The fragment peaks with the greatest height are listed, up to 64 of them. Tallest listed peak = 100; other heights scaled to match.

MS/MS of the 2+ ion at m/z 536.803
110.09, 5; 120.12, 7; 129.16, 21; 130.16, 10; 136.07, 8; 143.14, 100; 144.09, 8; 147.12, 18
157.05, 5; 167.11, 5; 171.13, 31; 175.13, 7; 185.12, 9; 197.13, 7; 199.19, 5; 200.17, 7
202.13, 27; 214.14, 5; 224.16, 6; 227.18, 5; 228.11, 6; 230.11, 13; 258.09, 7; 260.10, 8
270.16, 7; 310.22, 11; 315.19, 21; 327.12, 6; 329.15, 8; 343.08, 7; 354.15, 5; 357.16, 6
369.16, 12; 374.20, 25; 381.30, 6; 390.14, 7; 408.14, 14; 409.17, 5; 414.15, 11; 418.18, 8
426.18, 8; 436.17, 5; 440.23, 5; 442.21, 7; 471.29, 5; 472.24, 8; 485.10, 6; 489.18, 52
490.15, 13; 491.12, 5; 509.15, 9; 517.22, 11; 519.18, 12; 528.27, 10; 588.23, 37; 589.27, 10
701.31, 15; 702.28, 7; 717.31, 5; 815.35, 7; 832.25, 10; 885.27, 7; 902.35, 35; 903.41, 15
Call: AVSNLVN(deam)NIK
Match confidence: 0.98
Other possibilities: none
PTMs: deamidation on N7
Monoisotopic mass: 1071.5924 Da
Share of listed intensity explained: 54%
Observed mass: 1071.591 Da
Matched peaks: y1 (147.12), y2 (260.10), y3 (374.20), y4 (489.18), y5 (588.23), y6 (701.31), y7 (815.35), y7 2+ (408.14), y8 (902.35), b2 (171.13), b3 (258.09), b5 (485.10), y3-NH3 (357.16), y4-NH3 (472.24), b4-H2O (354.15), a2 (143.14), a3 (230.11), y4 isotope (490.15), y5 isotope (589.27), y6 isotope (702.28), y8 isotope (903.41)

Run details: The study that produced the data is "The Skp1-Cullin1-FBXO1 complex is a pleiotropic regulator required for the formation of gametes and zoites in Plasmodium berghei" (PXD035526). This sample is of Plasmodium berghei anka origin. The sample: strain: ANKA; extract: anti-HA co-immunoprecipitation. Fragment masses are of low resolution, good to about 0.5 m/z.